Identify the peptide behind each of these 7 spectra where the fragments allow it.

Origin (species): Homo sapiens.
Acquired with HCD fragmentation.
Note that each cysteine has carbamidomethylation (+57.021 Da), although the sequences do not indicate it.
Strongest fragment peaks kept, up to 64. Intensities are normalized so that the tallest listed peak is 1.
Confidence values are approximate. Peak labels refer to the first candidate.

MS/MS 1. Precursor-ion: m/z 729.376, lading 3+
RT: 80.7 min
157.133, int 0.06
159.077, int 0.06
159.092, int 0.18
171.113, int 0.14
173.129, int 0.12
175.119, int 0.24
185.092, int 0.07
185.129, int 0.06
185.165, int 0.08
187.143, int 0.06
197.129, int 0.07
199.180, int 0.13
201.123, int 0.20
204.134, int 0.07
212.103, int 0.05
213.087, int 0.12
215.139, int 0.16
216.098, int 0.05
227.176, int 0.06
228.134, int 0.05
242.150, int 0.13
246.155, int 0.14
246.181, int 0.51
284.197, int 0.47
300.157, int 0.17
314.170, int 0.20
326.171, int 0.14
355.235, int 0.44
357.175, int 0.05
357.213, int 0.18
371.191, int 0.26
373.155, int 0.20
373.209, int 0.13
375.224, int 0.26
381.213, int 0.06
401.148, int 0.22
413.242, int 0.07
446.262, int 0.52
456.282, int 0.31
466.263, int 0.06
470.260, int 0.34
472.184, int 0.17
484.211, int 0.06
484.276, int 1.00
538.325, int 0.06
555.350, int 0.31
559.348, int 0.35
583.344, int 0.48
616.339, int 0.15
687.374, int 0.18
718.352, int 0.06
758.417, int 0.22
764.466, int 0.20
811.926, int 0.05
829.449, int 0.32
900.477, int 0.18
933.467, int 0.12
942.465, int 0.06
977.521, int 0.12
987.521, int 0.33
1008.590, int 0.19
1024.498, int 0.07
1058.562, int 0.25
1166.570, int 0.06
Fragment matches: 175.119 = y(1), 242.150 = a(2), 246.155 = y(2), 300.157 = y(6)-17^2+, 371.191 = b(3), 456.282 = a(4), 466.263 = b(4)-18, 484.276 = b(4), 616.339 = y(6), 687.374 = y(7), 758.417 = y(8), 829.449 = y(9), 900.477 = y(10), 987.521 = y(11), 1058.562 = y(12)
Peptide call: (ac)-LNTLARCSGIASAAAAAVEAAR, good
Explained intensity: 33% | Order taken from the database: L1-T3, A5-I10, A17-A20

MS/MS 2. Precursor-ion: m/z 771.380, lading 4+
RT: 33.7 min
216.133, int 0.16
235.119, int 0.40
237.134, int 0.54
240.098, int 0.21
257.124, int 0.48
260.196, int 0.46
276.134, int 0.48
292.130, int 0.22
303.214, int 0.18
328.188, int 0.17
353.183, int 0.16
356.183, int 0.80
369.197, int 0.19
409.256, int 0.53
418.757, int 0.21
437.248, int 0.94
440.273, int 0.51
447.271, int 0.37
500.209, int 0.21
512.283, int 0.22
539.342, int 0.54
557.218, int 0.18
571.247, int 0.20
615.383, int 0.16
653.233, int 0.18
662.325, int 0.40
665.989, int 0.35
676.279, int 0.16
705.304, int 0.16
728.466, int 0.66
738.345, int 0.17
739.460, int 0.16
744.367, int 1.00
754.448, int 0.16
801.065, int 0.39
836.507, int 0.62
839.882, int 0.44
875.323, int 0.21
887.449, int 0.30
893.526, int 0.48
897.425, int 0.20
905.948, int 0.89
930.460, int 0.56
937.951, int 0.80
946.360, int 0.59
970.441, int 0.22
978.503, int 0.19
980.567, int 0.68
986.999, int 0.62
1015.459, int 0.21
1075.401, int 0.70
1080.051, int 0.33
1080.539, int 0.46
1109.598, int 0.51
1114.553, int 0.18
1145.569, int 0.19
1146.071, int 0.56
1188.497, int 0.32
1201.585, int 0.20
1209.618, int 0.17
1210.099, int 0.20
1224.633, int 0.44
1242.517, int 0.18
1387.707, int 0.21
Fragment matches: 303.214 = y(2), 418.757 = y(7)^2+, 437.248 = int SIVH, 440.273 = y(3), 447.271 = y(8)^2+, 539.342 = y(4), 739.460 = y(6), 836.507 = y(7), 839.882 = b(14)-17^2+, 893.526 = y(8), 930.460 = y(16)^2+, 978.503 = y(17)-17^2+, 980.567 = y(9), 986.999 = y(17)^2+, 1080.051 = y(18)^2+, 1109.598 = y(10), 1145.569 = y(19)^2+, 1201.585 = y(20)-17^2+, 1210.099 = y(20)^2+, 1224.633 = y(11), 1387.707 = y(12)
Peptide call: SLSTFQQ(deam)MWISKQEYDESGPSIVHRK, tentative; or SLSTFQ(deam)QMWISKQEYDESGPSIVHRK, speculative; or SLSTFQQMWISKQEYDESGPSIVHRK picked at isotope +1, speculative

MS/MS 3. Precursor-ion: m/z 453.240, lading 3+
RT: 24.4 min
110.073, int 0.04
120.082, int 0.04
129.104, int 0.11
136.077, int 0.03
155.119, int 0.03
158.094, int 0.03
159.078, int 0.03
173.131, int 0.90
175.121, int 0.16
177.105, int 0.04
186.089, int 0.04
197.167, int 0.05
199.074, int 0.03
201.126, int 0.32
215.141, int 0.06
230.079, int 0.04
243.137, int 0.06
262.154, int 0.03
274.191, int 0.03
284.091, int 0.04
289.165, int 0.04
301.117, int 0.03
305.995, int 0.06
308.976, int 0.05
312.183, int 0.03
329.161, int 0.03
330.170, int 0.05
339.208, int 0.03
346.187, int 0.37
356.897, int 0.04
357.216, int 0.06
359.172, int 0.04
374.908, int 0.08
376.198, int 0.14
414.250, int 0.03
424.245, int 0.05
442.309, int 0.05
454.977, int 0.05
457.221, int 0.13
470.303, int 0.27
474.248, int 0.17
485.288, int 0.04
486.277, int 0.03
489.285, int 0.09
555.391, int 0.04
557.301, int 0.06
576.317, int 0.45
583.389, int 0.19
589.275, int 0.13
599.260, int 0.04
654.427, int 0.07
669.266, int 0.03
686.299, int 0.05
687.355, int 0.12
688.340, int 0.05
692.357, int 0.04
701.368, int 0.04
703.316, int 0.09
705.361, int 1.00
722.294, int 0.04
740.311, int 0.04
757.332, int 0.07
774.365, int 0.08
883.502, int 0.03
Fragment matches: 158.094 = y(1)-17, 175.121 = y(1), 289.165 = y(2), 301.117 = int AND, 329.161 = y(3)-17, 339.208 = b(3)-18, 346.187 = y(3), 357.216 = b(3), 442.309 = a(4), 457.221 = y(4)-17, 470.303 = b(4), 474.248 = y(4), 555.391 = a(5), 583.389 = b(5), 589.275 = y(5), 654.427 = b(6), 686.299 = y(6)-17, 703.316 = y(6), 757.332 = y(7)-17, 774.365 = y(7), 883.502 = b(8)
Peptide call: KVEIIANDQGNR picked at isotope +1, good
Explained intensity: 31% | Order taken from the database: K1-E3

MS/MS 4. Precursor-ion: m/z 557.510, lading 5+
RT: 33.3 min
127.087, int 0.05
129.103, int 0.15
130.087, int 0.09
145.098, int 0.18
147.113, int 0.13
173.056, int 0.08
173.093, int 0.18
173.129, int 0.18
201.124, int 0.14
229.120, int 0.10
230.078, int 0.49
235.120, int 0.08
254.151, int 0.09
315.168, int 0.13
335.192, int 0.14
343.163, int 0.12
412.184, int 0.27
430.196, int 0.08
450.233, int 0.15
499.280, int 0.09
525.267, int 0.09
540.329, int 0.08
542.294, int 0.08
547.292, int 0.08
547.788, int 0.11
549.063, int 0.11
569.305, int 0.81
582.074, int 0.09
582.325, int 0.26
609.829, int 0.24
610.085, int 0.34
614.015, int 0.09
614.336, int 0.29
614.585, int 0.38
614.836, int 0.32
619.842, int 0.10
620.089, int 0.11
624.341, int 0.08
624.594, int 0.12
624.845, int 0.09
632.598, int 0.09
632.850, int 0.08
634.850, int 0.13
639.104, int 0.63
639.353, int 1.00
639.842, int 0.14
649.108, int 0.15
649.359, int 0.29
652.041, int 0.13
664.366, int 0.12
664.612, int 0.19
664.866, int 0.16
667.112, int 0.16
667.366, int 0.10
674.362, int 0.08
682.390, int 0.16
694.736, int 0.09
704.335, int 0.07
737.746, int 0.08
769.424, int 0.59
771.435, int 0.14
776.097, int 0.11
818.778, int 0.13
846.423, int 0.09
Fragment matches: 129.103 = y(1)-18, 130.087 = y(1)-17, 147.113 = y(1), 230.078 = int DGG, 315.168 = int GGLS, 335.192 = y(3), 343.163 = b(7)-17^2+, 547.292 = y(11)-18^2+, 547.788 = y(11)-17^2+, 569.305 = y(5), 652.041 = y(20)^3+, 682.390 = y(6), 694.736 = y(21)^3+, 769.424 = y(7), 771.435 = b(24)^3+
Peptide call: ARTTTGNKVFGALKGAVDGGLSIPHSTK, good
Explained intensity: 29% | Order taken from the database: A1-N7, V9-L21, S26-T27

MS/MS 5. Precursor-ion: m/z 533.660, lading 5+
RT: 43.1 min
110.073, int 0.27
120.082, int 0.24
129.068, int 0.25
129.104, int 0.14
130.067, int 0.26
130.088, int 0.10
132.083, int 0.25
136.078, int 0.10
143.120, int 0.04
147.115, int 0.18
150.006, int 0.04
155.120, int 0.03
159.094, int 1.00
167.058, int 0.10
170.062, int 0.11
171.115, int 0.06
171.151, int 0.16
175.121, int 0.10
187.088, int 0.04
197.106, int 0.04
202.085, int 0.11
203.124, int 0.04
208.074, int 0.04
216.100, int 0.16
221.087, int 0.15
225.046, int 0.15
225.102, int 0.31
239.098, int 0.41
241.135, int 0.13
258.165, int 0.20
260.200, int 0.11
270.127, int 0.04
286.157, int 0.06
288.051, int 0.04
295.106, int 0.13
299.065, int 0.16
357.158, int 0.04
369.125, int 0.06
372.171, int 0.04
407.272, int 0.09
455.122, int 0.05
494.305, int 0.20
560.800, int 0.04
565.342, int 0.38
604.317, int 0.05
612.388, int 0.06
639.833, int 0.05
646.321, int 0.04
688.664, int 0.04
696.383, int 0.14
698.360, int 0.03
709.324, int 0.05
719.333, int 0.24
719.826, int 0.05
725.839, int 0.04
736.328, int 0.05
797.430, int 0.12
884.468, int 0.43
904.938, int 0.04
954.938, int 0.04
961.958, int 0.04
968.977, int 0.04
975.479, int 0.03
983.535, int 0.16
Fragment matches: 110.073 = Imm-H, 120.082 = Imm-F, 129.104 = y(1)-18, 130.088 = y(1)-17, 147.115 = y(1), 260.200 = y(2), 407.272 = y(3), 494.305 = y(4), 560.800 = y(10)^2+, 565.342 = y(5), 604.317 = y(11)^2+, 639.833 = y(12)^2+, 696.383 = y(6), 797.430 = y(7), 884.468 = y(8), 983.535 = y(9)
Peptide call: (ac)-TGEGVNDVRKGACASHVSTMASFLK, good
Explained intensity: 32% | Order taken from the database: T1-C13

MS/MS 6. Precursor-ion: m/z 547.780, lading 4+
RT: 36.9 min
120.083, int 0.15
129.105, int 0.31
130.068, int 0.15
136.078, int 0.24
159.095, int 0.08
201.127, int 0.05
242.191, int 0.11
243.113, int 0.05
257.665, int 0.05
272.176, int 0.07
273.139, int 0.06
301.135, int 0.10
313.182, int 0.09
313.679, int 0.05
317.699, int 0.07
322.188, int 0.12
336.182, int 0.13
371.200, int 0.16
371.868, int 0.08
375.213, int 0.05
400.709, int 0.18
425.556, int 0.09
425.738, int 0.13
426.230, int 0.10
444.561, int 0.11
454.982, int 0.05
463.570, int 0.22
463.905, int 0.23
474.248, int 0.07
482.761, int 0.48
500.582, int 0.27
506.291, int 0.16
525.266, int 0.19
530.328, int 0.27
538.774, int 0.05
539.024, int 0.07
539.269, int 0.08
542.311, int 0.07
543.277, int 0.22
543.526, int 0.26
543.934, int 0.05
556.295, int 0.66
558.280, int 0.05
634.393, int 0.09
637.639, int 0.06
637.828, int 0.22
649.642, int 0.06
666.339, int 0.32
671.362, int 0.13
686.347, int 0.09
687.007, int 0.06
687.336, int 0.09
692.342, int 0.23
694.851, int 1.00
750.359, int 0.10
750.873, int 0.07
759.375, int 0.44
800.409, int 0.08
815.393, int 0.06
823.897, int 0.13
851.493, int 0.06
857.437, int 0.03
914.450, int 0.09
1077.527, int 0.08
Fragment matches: 136.078 = Imm-Y, 159.095 = Imm-W, 242.191 = b(2), 336.182 = b(5)^2+, 371.200 = y(10)^3+, 425.556 = y(11)^3+, 444.561 = y(12)^3+, 463.570 = y(13)^3+, 463.905 = y(13)^3+ isotope, 543.277 = precursor-18^4+, 543.526 = precursor-17^4+, 556.295 = y(10)^2+, 637.828 = y(11)^2+, 649.642 = y(17)^3+, 666.339 = y(12)^2+, 671.362 = b(5), 686.347 = y(13)-17^2+, 692.342 = y(18)^3+, 694.851 = y(13)^2+, 750.359 = y(14)-18^2+, 759.375 = y(14)^2+, 800.409 = b(6), 914.450 = b(8)
Peptide call: LKDWQEGGYTINDKPNPRG, good
Explained intensity: 54% | Order taken from the database: D3-Q5, T10-G19

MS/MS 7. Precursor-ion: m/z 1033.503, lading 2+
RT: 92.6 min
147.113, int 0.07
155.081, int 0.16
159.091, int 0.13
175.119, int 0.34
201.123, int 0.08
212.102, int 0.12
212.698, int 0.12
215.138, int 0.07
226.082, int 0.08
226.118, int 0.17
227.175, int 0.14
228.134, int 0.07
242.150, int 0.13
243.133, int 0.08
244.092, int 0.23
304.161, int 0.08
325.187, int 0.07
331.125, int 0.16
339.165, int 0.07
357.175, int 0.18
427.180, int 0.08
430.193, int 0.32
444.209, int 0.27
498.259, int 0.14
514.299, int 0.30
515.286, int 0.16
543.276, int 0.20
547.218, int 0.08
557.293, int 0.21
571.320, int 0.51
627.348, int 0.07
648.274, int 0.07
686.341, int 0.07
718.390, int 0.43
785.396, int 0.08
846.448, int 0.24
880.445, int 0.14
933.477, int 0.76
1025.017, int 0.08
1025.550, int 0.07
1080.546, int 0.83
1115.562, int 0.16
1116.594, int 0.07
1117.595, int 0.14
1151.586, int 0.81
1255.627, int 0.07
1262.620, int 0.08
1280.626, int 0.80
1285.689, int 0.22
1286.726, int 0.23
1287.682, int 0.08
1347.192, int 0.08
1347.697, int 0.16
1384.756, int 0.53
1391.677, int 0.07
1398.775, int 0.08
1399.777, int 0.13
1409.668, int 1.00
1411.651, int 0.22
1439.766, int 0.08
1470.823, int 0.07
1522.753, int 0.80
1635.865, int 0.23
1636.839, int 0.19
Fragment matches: 155.081 = int GP, 175.119 = y(1), 215.138 = int EL-28, 226.082 = int NE-18, 227.175 = int LL, 243.133 = int EL, 244.092 = int NE, 304.161 = y(2), 331.125 = int SNE, 339.165 = int NEL-18, 357.175 = int NEL, 430.193 = b(4), 444.209 = int SNEL, 514.299 = y(4), 543.276 = b(5), 571.320 = y(5), 718.390 = y(6), 846.448 = y(7), 933.477 = y(8), 1080.546 = y(9), 1151.586 = y(10), 1262.620 = y(11)-18, 1280.626 = y(11), 1409.668 = y(12), 1522.753 = y(13)
Peptide call: VSNELLEEAFSQFGPIER picked at isotope +1, good
Explained intensity: 64% | Order taken from the database: V1-E4, P15-I16